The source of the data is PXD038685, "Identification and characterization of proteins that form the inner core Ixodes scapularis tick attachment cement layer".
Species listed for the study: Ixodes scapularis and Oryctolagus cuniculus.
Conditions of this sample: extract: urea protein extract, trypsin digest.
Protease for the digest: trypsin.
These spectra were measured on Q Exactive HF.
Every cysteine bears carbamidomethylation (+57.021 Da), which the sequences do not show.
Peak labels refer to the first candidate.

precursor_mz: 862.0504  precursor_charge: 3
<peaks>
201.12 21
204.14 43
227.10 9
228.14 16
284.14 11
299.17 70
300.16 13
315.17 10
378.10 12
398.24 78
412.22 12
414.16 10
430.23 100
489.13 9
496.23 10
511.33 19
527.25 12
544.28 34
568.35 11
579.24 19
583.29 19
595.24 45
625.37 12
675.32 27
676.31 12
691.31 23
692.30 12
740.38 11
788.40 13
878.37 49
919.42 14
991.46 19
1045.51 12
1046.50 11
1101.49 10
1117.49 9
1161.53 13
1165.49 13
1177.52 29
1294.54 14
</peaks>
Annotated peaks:
- 204.14: y(2)
- 430.23: y(4)
- 544.28: y(5)
- 675.32: y(6)
- 788.40: y(7)
- 1165.49: y(10)
- 1294.54: y(11)
- 595.24: b(4)
- 878.37: b(6)
- 991.46: b(7)
- 496.23: b(7)^2
- 1177.52: b(9)
- 315.17: y(3)-18
- 412.22: y(4)-18
- 527.25: y(5)-17
- 1101.49: y(10)-64
- 1117.49: b(18)-18^2
- 227.10: PE internal
- 284.14: PW internal
- 300.16: LAD internal
- 378.10: DM[Oxidation]D internal
- 583.29: PWLAD internal
Top hit: HM[Oxidation]YFPWLADIEDM[Oxidation]DIMNPEGK
Estimated confidence: 85%
Could also be: HM[Oxidation]YFPWLADIEDMDIM[Oxidation]NPEGK (prob. 10%)
The site of the modification is ambiguous.
Mods: oxidation on M2 and oxidation on M13
Elemental formula: C115H166N26O36S3
Theoretical neutral mass: 2583.1120 Da
Precursor mass error: +6.7 ppm
Intensity explained: 58%
Bonds covered: 11 of 20
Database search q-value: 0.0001
Protein match: Putative vitellogenin-1 (A0A4D5RFE2)
Position in protein: 872-892
Precursor neutral mass: 2583.129 Da